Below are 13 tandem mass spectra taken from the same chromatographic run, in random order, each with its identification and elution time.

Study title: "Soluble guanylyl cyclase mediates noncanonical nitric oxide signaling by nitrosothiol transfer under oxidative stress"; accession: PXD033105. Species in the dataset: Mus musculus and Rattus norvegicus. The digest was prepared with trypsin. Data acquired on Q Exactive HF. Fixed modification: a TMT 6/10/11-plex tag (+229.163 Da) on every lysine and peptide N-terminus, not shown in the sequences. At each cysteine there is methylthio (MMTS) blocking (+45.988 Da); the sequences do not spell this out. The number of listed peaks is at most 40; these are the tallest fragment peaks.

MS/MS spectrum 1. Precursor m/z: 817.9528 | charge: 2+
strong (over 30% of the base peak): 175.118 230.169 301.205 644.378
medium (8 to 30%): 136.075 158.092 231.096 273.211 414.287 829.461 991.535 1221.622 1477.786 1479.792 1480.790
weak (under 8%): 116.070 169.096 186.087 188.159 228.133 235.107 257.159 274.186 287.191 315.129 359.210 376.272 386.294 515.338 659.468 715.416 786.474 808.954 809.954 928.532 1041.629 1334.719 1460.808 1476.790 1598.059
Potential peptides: {"ALTEANVQYAAVR": "99%"}
Explained peaks: {"Imm-Y": 136.075, "y1-NH3": 158.092, "y1": 175.118, "AN internal": 186.087, "VQ internal": 228.133, "intact tag": 230.169, "TE internal": 231.096, "YA internal": 235.107, "y2-NH3": 257.159, "a1": 273.211, "y2": 274.186, "b1": 301.205, "EAN internal": 315.129, "a2": 386.294, "b2": 414.287, "b3": 515.338, "b4": 644.378, "b5": 715.416, "parent-H2O²⁺": 808.954, "b6": 829.461, "b7": 928.532, "y9": 991.535, "y11": 1221.622, "y12": 1334.719, "b12": 1460.808}
Recorded at 123.2 min

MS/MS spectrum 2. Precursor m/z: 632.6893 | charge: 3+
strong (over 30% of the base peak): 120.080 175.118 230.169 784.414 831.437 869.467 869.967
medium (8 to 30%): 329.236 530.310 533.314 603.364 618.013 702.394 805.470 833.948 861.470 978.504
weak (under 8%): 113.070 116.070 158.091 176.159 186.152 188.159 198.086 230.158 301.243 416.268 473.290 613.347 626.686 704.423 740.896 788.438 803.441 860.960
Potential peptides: {"VSGGTAEFITGKDR": "99%"}
Explained peaks: {"Imm-F": 120.080, "y1-NH3": 158.091, "y1": 175.118, "intact tag": 230.169, "a1": 301.243, "b1": 329.236, "b2": 416.268, "b3": 473.290, "b4": 530.310, "y7²⁺": 533.314, "b5-H2O": 613.347, "parent-H2O³⁺": 626.686, "b6": 702.394, "y4": 704.423, "y12²⁺": 740.896, "y13²⁺": 784.414, "y5-NH3": 788.438, "a7": 803.441, "y5": 805.470, "b7": 831.437, "b13²⁺": 861.470, "b8": 978.504}
Recorded at 115.6 min

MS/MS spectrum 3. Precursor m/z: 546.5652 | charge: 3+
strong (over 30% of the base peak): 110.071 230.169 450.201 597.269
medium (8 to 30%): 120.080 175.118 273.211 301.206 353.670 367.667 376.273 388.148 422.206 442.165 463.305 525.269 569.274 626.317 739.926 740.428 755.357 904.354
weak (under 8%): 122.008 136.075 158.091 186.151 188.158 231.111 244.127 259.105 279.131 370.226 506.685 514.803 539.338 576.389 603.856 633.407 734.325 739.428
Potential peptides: {"ACFHCETCK": "99%"}
Explained peaks: {"Imm-H": 110.071, "Imm-F": 120.080, "intact tag": 230.169, "a1": 273.211, "b1": 301.206, "b4²⁺": 367.667, "y1": 376.273, "a2": 422.206, "b5²⁺": 442.165, "b2": 450.201, "b6²⁺": 506.685, "y2": 525.269, "a3": 569.274, "b3": 597.269, "y3": 626.317, "b4": 734.325, "y4": 755.357, "y5": 904.354}
Recorded at 144.3 min

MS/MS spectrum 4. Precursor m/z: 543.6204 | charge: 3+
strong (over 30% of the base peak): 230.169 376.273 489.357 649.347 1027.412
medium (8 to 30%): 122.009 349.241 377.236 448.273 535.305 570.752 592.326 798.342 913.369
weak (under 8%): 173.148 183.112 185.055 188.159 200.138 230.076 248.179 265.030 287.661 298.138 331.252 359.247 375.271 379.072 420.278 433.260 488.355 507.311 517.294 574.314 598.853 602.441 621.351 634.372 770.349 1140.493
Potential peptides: {"FASGGCDNLIK": "99%"}
Explained peaks: {"DN internal": 230.076, "intact tag": 230.169, "CD internal": 265.030, "a1": 349.241, "y1-NH3": 359.247, "y1": 376.273, "b1": 377.236, "CDN internal": 379.072, "a2": 420.278, "b2": 448.273, "y2": 489.357, "a3": 507.311, "b3-H2O": 517.294, "b3": 535.305, "b4-H2O": 574.314, "b4": 592.326, "y3": 602.441, "a5": 621.351, "b5": 649.347, "a6": 770.349, "b6": 798.342, "b7": 913.369, "b8": 1027.412, "b9": 1140.493}
Recorded at 165.0 min

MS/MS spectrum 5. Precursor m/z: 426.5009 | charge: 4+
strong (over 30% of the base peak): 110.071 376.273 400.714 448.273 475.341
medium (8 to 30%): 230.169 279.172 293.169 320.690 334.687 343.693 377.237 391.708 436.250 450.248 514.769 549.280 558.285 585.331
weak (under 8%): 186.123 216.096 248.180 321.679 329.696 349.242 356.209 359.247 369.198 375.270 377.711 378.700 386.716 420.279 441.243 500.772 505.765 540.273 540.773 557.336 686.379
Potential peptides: {"FAHTNVESLVK": "99%"}
Explained peaks: {"Imm-H": 110.071, "TN internal": 216.096, "intact tag": 230.169, "b3²⁺": 293.169, "b4-H2O²⁺": 334.687, "b4²⁺": 343.693, "a1": 349.242, "y1-NH3": 359.247, "y1": 376.273, "b1": 377.237, "b5-H2O²⁺": 391.708, "b5²⁺": 400.714, "a2": 420.279, "b6-H2O²⁺": 441.243, "b2": 448.273, "b6²⁺": 450.248, "y2": 475.341, "b7-H2O²⁺": 505.765, "b7²⁺": 514.769, "b8-H2O²⁺": 549.280, "a3": 557.336, "b8²⁺": 558.285, "b3": 585.331, "b4": 686.379}
Recorded at 124.0 min

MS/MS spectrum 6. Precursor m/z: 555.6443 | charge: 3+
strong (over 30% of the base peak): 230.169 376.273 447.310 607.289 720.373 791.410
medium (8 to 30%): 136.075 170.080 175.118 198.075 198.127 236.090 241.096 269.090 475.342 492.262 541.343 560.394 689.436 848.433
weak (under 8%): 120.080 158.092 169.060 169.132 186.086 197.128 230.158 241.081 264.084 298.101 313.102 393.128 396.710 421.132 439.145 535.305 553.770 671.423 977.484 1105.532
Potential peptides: {"FDDIAGQELAK": "99%"}
Explained peaks: {"Imm-F": 120.080, "GQ-CO internal": 158.092, "GQ internal": 186.086, "intact tag": 230.169, "y1": 376.273, "y2": 447.310, "b2": 492.262, "y3": 560.394, "b3": 607.289, "y4-H2O": 671.423, "y4": 689.436, "b4": 720.373, "b5": 791.410, "b6": 848.433, "b8": 1105.532}
Recorded at 159.1 min

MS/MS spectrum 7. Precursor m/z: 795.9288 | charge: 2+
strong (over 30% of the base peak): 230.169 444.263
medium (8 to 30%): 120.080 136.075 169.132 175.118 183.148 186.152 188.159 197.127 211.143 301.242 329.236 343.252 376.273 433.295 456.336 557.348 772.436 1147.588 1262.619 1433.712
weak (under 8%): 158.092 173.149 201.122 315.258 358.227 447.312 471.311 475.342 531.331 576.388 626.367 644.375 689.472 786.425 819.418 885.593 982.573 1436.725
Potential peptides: {"VDLSQPLIATCR": "99%"}
Explained peaks: {"y1-NH3": 158.092, "y1": 175.118, "intact tag": 230.169, "a1": 301.242, "b1": 329.236, "b2": 444.263, "b3": 557.348, "b4-H2O": 626.367, "b4": 644.375, "b5": 772.436, "y7": 819.418, "b7": 982.573, "y10": 1147.588, "y11": 1262.619}
Recorded at 167.6 min

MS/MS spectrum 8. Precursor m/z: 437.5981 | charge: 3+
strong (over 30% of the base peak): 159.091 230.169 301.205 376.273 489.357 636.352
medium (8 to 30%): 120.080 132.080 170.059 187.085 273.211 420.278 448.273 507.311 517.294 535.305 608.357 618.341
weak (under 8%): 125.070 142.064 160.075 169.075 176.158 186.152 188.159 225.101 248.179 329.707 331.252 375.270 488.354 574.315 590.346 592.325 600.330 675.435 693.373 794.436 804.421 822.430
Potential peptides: {"AFSTWLK": "99%"}
Explained peaks: {"Imm-F": 120.080, "Imm-W": 159.091, "intact tag": 230.169, "a1": 273.211, "b1": 301.205, "y3-NH3²⁺": 329.707, "y1": 376.273, "a2": 420.278, "b2": 448.273, "y2": 489.357, "a3": 507.311, "b3-H2O": 517.294, "b3": 535.305, "a4": 608.357, "b4-H2O": 618.341, "b4": 636.352, "y3": 675.435, "a5": 794.436, "b5-H2O": 804.421, "b5": 822.430}
Recorded at 165.1 min

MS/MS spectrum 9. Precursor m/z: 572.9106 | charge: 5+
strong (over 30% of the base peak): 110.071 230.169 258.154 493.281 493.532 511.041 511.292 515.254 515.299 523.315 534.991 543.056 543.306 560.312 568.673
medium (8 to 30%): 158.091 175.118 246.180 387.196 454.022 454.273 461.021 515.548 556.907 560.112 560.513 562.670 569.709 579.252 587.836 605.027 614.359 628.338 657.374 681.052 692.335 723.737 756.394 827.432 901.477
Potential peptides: {"KTLEDEAKTHEAQIQEM(ox)R": "99%"}
Explained peaks: {"Imm-H": 110.071, "y1-NH3": 158.091, "y1": 175.118, "intact tag": 230.169, "y2-CH4SO": 258.154, "y3-CH4SO": 387.196, "y4-CH4SO": 515.254, "b5²⁺": 523.315, "b8³⁺": 534.991, "parent-CH4SO⁵⁺": 560.112, "parent-CH4SO⁵⁺ iso1": 560.312, "parent-CH4SO⁵⁺ iso2": 560.513, "b9³⁺": 568.673, "y4": 579.252, "b6²⁺": 587.836, "b10³⁺": 614.359, "y5-CH4SO": 628.338, "b11³⁺": 657.374, "b12³⁺": 681.052, "y5": 692.335, "b13³⁺": 723.737, "y6-CH4SO": 756.394, "y7-CH4SO": 827.432}
Recorded at 95.1 min

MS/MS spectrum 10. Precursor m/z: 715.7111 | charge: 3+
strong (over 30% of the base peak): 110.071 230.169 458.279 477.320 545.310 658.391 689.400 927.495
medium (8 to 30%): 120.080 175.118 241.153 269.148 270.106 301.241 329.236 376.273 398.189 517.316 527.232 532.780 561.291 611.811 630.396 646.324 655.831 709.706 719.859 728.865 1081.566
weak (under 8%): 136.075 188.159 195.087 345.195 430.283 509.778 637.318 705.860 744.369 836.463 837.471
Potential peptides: {"VESLPGDHGTSFPDTK": "99%"}
Explained peaks: {"Imm-H": 110.071, "Imm-F": 120.080, "HG internal": 195.087, "intact tag": 230.169, "PGD internal": 270.106, "a1": 301.241, "b1": 329.236, "y1": 376.273, "a2": 430.283, "b2": 458.279, "y2": 477.320, "a3": 517.316, "b8²⁺": 532.780, "b3": 545.310, "b9²⁺": 561.291, "b10²⁺": 611.811, "a4": 630.396, "b11-H2O²⁺": 646.324, "b4": 658.391, "y4": 689.400, "parent-H2O³⁺": 709.706, "b12-H2O²⁺": 719.859, "b12²⁺": 728.865, "y12²⁺": 744.369, "y5": 836.463, "y5 iso1": 837.471, "b7": 927.495, "y8": 1081.566}
Recorded at 124.5 min

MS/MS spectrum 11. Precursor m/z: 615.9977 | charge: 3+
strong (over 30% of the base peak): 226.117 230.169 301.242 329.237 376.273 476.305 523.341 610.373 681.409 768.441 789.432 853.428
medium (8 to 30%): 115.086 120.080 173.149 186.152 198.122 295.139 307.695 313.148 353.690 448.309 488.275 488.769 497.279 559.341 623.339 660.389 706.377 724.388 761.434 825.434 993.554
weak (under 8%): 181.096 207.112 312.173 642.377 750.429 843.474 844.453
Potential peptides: {"VFM(ox)TEPQSASFK": "99%"}
Explained peaks: {"Imm-F": 120.080, "PQ-CO internal": 198.122, "PQ internal": 226.117, "intact tag": 230.169, "PQS-H2O internal": 295.139, "a1": 301.242, "PQS internal": 313.148, "b1": 329.237, "y1": 376.273, "a2": 448.309, "b2": 476.305, "y7-H2O²⁺": 488.275, "y7-NH3²⁺": 488.769, "y7²⁺": 497.279, "y2": 523.341, "b3-CH4SO": 559.341, "y3": 610.373, "b3": 623.339, "b4-CH4SO": 660.389, "y4": 681.409, "b4-H2O": 706.377, "b4": 724.388, "y5-H2O": 750.429, "y5": 768.441, "b5-CH4SO": 789.432, "a5": 825.434, "b5": 853.428, "y7": 993.554}
Recorded at 140.5 min

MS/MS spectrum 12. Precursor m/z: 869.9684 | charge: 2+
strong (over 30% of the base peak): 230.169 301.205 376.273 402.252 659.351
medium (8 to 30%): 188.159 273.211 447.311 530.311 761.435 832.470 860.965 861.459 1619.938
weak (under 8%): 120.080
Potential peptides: {"ATQEFTANAEAK": "99%"}
Explained peaks: {"Imm-F": 120.080, "intact tag": 230.169, "a1": 273.211, "b1": 301.205, "y1": 376.273, "b2": 402.252, "y2": 447.311, "b3": 530.311, "b4": 659.351, "y5": 761.435, "y6": 832.470, "parent-H2O²⁺": 860.965, "parent-NH3²⁺": 861.459}
Recorded at 103.9 min

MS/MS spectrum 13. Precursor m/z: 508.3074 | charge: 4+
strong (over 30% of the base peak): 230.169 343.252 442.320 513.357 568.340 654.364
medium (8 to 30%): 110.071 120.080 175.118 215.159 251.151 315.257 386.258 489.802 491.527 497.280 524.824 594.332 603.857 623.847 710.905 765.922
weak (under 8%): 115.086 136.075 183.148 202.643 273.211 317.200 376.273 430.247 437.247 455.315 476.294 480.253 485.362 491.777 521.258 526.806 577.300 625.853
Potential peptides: {"IVAPIGDSPKPPPQR": "99%"}
Explained peaks: {"y1": 175.118, "intact tag": 230.169, "a1": 315.257, "b1": 343.252, "b2": 442.320, "PK internal": 455.315, "y6²⁺": 476.294, "y4-NH3": 480.253, "a3": 485.362, "y4": 497.280, "b3": 513.357, "y7²⁺": 524.824, "y8²⁺": 568.340, "y5-NH3": 577.300, "y5": 594.332, "y9²⁺": 625.853, "y10²⁺": 654.364, "y11²⁺": 710.905}
Recorded at 114.5 min